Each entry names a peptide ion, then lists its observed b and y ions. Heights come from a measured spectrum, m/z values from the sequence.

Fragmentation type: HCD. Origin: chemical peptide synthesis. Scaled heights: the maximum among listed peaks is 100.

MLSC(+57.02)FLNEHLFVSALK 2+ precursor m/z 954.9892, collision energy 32
- 1157.631 (100) <y10>,
- 245.132 (87) <b2>,
- 418.266 (85) <y4>,
- 914.546 (79) <y8>,
- 147.113 (78) <y1>,
- 664.403 (56) <y6>,
- 832.927 (54) <y14++>,
- 1270.715 (54) <y11>,
- 260.197 (52) <y2>,
- 777.487 (50) <y7>,
- 1417.784 (47) <y12>,
- 517.334 (45) <y5>,
- 1132.491 (41) <b9>,
- 1043.588 (35) <y9>,
- 331.234 (33) <y3>,
- 789.411 (33) <y13++>,
- 1245.575 (32) <b10>,
- 332.164 (30) <b3>,
- 1664.846 (27) <y14>,
- 1392.644 (26) <b11>,
- 639.263 (19) <b5>,
- 1491.712 (14) <b12>,
- 1577.814 (14) <y13>,
- 579.319 (12) <y10++>,
- 709.396 (12) <y12++>

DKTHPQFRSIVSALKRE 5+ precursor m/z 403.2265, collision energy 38
- 432.257 (100) <y3>,
- 703.410 (67) <y6>,
- 545.341 (46) <y4>,
- 304.162 (34) <y2>,
- 717.415 (23) <y12++>,
- 616.378 (20) <y5>,
- 352.208 (15) <y6++>,
- 653.385 (15) <y11++>,
- 482.236 (14) <b4>,
- 802.478 (14) <y7>,
- 765.941 (12) <y13++>,
- 273.174 (10) <y4++>,
- 605.820 (10) <b10++>,
- 244.129 (10) <b2>,
- 148.060 (7) <y1>,
- 173.092 (7) <b3++>,
- 549.278 (7) <b9++>,
- 345.177 (6) <b3>,
- 427.711 (6) <b7++>,
- 366.521 (6) <b9+++>,
- 1002.594 (5) <y9>,
- 308.692 (5) <y5++>,
- 401.743 (4) <y7++>,
- 404.216 (4) <b10+++>,
- 655.354 (4) <b11++>,
- 337.510 (3) <b8+++>,
- 466.249 (3) <b12+++>

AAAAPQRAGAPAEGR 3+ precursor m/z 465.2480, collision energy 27
- 555.294 (100) <y11++>,
- 626.331 (82) <y13++>,
- 590.813 (31) <y12++>,
- 214.119 (26) <b3>,
- 143.081 (24) <b2>,
- 661.850 (9) <y14++>,
- 285.156 (8) <b4>,
- 265.140 (7) <y5++>,
- 529.273 (6) <y5>,
- 232.140 (4) <y2>,
- 175.119 (4) <y1>

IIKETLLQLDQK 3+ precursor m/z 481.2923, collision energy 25
- 631.341 (100) <y5>,
- 698.445 (91) <b6>,
- 503.282 (81) <y4>,
- 608.351 (73) <y10++>,
- 275.171 (37) <y2>,
- 744.425 (36) <y6>,
- 585.361 (36) <b5>,
- 664.893 (34) <y11++>,
- 390.198 (27) <y3>,
- 227.175 (21) <b2>,
- 372.716 (20) <y6++>,
- 811.529 (19) <b7>,
- 349.726 (11) <b6++>,
- 316.174 (8) <y5++>,
- 470.297 (8) <b8++>,
- 406.268 (7) <b7++>,
- 939.587 (7) <b8>,
- 1087.599 (6) <y9>,
- 147.113 (5) <y1>,
- 484.313 (4) <b4>,
- 252.145 (4) <y4++>,
- 958.557 (3) <y8>,
- 857.509 (2) <y7>,
- 293.184 (2) <b5++>,
- 584.353 (1) <b10++>,
- 355.270 (1) <b3>,
- 526.839 (1) <b9++>,
- 429.258 (1) <y7++>,
- 544.303 (1) <y9++>,
- 648.382 (1) <b11++>,
- 479.782 (1) <y8++>

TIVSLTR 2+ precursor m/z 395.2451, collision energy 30
- 575.351 (100) <y5>,
- 476.283 (30) <y4>,
- 215.139 (19) <b2>,
- 175.119 (6) <y1>,
- 389.251 (3) <y3>,
- 688.435 (2) <y6>,
- 276.167 (2) <y2>,
- 288.179 (1) <y5++>,
- 401.239 (1) <b4>,
- 314.207 (1) <b3>

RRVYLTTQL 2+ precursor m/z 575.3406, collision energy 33
- 575.340 (100) <y5>,
- 575.341 (100) <b4>,
- 509.793 (6) <b8++>,
- 445.764 (2) <b7++>,
- 395.240 (1) <b6++>,
- 260.160 (1) <y2>,
- 132.102 (1) <y1>,
- 344.716 (1) <b5++>,
- 361.208 (1) <y3>,
- 497.290 (1) <y8++>,
- 313.210 (1) <b2>,
- 462.256 (1) <y4>,
- 288.174 (1) <b4++>,
- 412.278 (1) <b3>,
- 688.425 (1) <b5>,
- 890.521 (1) <b7>,
- 993.573 (1) <y8>,
- 1018.579 (1) <b8>,
- 837.472 (1) <y7>,
- 738.403 (1) <y6>,
- 789.473 (1) <b6>

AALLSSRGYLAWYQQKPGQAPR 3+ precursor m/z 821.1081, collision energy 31
- 625.342 (100) <y6>,
- 1103.621 (37) <b11>,
- 753.437 (19) <y7>,
- 1289.700 (17) <b12>,
- 881.495 (17) <y8>,
- 1009.554 (15) <y9>,
- 1032.584 (10) <b10>,
- 1452.763 (10) <b13>,
- 256.166 (9) <b3>,
- 1172.617 (9) <y10>,
- 586.812 (7) <y10++>,
- 919.500 (7) <b9>,
- 377.222 (6) <y7++>,
- 1580.822 (6) <b14>,
- 1047.037 (6) <y18++>,
- 175.119 (6) <y1>,
- 272.172 (6) <y2>,
- 679.852 (5) <y11++>,
- 645.354 (5) <b12++>,
- 343.209 (4) <y3>,
- 528.289 (4) <y5>,
- 699.415 (4) <b7>,
- 516.795 (3) <b10++>,
- 313.174 (3) <y6++>,
- 726.885 (3) <b13++>,
- 505.281 (3) <y9++>,
- 1160.121 (3) <y20++>,
- 1708.881 (3) <b15>,
- 715.370 (3) <y12++>,
- 552.314 (3) <b11++>,
- 1095.576 (2) <b20++>,
- 967.518 (2) <b17++>,
- 143.081 (2) <b2>,
- 1003.521 (2) <y17++>,
- 369.250 (2) <b4>,
- 854.944 (2) <b15++>

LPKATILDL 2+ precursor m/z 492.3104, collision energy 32
- 624.408 (100) <b6>,
- 247.129 (83) <y2>,
- 132.102 (65) <y1>,
- 511.324 (44) <b5>,
- 737.492 (40) <b7>,
- 852.519 (35) <b8>,
- 870.529 (24) <y8>,
- 410.276 (13) <b4>,
- 339.239 (9) <b3>,
- 211.144 (8) <b2>,
- 773.477 (7) <y7>,
- 435.768 (6) <y8++>,
- 426.763 (5) <b8++>,
- 360.213 (4) <y3>,
- 369.250 (2) <b7++>,
- 312.708 (2) <b6++>

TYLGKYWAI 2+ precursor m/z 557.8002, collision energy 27
- 850.482 (100) <y7>,
- 265.118 (85) <b2>,
- 737.398 (62) <y6>,
- 132.102 (44) <y1>,
- 203.139 (24) <y2>,
- 983.499 (20) <b8>,
- 389.218 (13) <y3>

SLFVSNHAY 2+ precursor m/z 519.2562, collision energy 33
- 591.252 (100) <y5>,
- 837.389 (91) <y7>,
- 201.123 (84) <b2>,
- 690.321 (67) <y6>,
- 390.177 (44) <y3>,
- 348.192 (29) <b3>,
- 182.081 (15) <y1>,
- 504.220 (14) <y4>,
- 419.198 (5) <y7++>,
- 253.118 (4) <y2>,
- 345.664 (2) <y6++>,
- 950.473 (1) <y8>

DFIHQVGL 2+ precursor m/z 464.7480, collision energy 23
- 740.373 (100) <b6>,
- 189.123 (96) <y2>,
- 797.394 (75) <b7>,
- 666.393 (54) <y6>,
- 132.102 (46) <y1>,
- 641.304 (44) <b5>,
- 263.103 (26) <b2>,
- 553.309 (20) <y5>,
- 399.201 (17) <b7++>,
- 513.246 (11) <b4>,
- 370.690 (5) <b6++>,
- 376.187 (5) <b3>,
- 416.250 (5) <y4>,
- 288.192 (4) <y3>,
- 407.235 (4) <y7++>,
- 321.156 (2) <b5++>,
- 813.462 (1) <y7>

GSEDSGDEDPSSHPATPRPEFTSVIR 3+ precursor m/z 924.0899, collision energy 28
- 939.995 (100) <y17++>,
- 735.907 (69) <y13++>,
- 997.508 (19) <y18++>,
- 892.280 (15) <b9>,
- 1062.029 (14) <y19++>,
- 1300.456 (12) <b13>,
- 1148.054 (12) <y21++>,
- 601.338 (12) <y10++>,
- 804.436 (10) <y14++>,
- 651.862 (8) <y11++>,
- 847.952 (7) <y15++>,
- 1191.570 (7) <y22++>,
- 648.211 (6) <b7>,
- 891.468 (5) <y16++>,
- 389.130 (5) <b4>,
- 476.162 (4) <b5>,
- 777.253 (4) <b8>,
- 1119.543 (4) <y20++>,
- 175.119 (3) <y1>,
- 533.184 (3) <b6>,
- 1249.083 (2) <y23++>,
- 145.061 (2) <b2>,
- 687.380 (2) <y12++>

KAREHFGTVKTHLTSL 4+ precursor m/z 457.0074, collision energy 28
- 565.309 (100) <b15+++>,
- 536.299 (52) <b14+++>,
- 132.102 (47) <y1>,
- 219.134 (35) <y2>,
- 502.616 (27) <b13+++>,
- 464.921 (18) <b12+++>,
- 385.209 (17) <b6++>,
- 566.309 (16) <y15+++>,
- 311.675 (11) <b5++>,
- 464.243 (10) <b8++>,
- 413.720 (8) <b7++>,
- 622.342 (8) <b5>,
- 513.778 (8) <b9++>,
- 577.825 (6) <b10++>,
- 528.806 (4) <y10++>,
- 320.182 (3) <y3>,
- 696.878 (3) <b12++>,
- 110.071 (3) <imm. H>,
- 671.372 (2) <y6>,
- 570.325 (2) <y5>,
- 542.630 (2) <y14+++>,
- 753.420 (2) <b13++>

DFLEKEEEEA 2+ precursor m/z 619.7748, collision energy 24
- 263.103 (100) <b2>,
- 976.447 (73) <y8>,
- 863.363 (62) <y7>,
- 1020.452 (58) <b8>,
- 376.187 (32) <b3>,
- 734.320 (31) <y6>,
- 891.409 (20) <b7>,
- 488.727 (19) <y8++>,
- 575.251 (19) <b9++>,
- 219.098 (17) <y2>,
- 505.229 (14) <b4>,
- 510.730 (9) <b8++>,
- 1149.495 (9) <b9>,
- 762.367 (8) <b6>,
- 348.140 (4) <y3>,
- 562.261 (4) <y9++>,
- 606.225 (2) <y5>